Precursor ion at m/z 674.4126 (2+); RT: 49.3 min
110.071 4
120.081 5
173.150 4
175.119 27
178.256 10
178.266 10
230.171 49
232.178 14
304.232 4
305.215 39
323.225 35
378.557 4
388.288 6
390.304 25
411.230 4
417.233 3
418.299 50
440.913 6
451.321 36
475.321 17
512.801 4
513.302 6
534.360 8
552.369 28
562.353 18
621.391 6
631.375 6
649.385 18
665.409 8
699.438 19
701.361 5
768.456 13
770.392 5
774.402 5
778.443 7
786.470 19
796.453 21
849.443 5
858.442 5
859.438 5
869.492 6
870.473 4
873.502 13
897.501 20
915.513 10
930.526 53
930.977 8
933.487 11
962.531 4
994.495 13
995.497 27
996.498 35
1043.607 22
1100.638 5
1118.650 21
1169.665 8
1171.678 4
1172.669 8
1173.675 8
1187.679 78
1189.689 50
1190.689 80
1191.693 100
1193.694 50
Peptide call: [+304.2071]-LGSSFTK[+304.2071]
Confidence: 99%
Elemental formula: C49[13C]14H104N10[15N]4O17; Monoisotopic mass: 1346.8055 Da; Explained intensity: 36%; Backbone bonds with an ion: 6 of 6; Protein: UTP--glucose-1-phosphate uridylyltransferase (Ugp2, Q91ZJ5); Protein's organism: Mus musculus; Neutral mass: 1346.811 Da
Peak labels: 120.081 (immonium F), 305.215 (cleaved tag), 390.304 (a1), 418.299 (b1), 451.321 (y1), 475.321 (b2), 534.360 (a3), 552.369 (y2), 562.353 (b3), 621.391 (a4), 631.375 (b4-H2O), 649.385 (b4), 665.409 (parent-H2O²⁺), 699.438 (y3), 768.456 (y4-H2O), 778.443 (b5-H2O), 786.470 (y4), 796.453 (b5), 873.502 (y5), 897.501 (b6), 930.526 (y6)

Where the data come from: Sample organism: Mus musculus. Sample details: material: heart. Proteins were subjected to digestion with trypsin. Mass spectrometer: Orbitrap Fusion Lumos. Fragmentation method: HCD.